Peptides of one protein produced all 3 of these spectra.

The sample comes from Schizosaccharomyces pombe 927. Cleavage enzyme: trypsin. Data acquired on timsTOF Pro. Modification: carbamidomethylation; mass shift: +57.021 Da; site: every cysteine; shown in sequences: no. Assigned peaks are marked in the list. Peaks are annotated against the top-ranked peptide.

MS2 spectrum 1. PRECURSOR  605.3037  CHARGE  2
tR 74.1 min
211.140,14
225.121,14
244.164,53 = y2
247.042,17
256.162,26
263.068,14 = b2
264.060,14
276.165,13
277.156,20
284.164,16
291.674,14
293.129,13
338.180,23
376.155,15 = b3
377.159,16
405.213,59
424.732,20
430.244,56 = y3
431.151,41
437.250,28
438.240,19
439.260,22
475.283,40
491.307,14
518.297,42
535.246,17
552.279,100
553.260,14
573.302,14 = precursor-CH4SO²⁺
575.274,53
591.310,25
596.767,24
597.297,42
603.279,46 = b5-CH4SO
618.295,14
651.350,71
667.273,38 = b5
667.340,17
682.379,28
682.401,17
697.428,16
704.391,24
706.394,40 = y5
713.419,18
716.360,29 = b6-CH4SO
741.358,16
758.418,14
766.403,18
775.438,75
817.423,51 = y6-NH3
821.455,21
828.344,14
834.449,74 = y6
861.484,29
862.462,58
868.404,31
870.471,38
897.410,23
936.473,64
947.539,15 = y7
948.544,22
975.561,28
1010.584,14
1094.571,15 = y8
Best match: DM(+15.99)LQYIWPK
Conf.: 0.99

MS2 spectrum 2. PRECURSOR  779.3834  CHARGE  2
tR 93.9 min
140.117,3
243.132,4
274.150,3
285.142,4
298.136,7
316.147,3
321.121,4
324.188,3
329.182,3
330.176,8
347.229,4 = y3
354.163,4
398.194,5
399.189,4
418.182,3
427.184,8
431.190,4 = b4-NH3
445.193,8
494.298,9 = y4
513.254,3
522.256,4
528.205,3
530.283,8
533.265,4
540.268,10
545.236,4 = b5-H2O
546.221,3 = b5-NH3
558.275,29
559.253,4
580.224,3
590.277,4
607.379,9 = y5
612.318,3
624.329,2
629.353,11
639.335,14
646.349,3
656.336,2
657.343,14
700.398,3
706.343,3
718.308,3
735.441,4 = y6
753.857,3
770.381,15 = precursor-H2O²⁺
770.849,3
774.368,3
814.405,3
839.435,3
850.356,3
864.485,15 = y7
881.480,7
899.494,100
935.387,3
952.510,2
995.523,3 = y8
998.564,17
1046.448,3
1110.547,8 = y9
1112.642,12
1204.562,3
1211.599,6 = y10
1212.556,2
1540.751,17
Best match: QAFTDMEQLFSLK
Conf.: 0.99
Apparently also in the isolation window: DLSELVPVGITAEGR (2+, m/z 778.42): 445.193 = b4 | 533.265 = y5 | 558.275 = b5 | 646.349 = y6 | 657.343 = b6 | 899.494 = y9 | 998.564 = y10

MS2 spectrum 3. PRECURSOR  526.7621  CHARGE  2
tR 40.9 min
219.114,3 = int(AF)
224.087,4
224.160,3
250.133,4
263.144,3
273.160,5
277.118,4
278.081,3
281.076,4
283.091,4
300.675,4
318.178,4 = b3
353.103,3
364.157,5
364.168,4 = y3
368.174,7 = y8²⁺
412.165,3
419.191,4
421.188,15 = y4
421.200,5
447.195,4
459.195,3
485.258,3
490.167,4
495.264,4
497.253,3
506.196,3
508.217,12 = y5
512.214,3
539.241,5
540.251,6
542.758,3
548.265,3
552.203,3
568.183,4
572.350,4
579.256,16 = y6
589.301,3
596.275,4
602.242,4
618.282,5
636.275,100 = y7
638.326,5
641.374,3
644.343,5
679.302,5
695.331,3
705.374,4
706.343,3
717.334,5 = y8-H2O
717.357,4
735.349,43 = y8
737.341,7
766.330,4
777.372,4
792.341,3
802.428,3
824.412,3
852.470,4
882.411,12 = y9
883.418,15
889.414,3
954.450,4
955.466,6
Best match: VAFVGASGCGK
Conf.: 0.99

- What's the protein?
  Iron-sulfur clusters transporter atm1, mitochondrial (atm1, O14286).

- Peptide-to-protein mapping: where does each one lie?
  DMLQYIWPK (102-110), QAFTDMEQLFSLK (409-421), VAFVGASGCGK (472-482).

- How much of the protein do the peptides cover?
  33 of 693 residues (5%).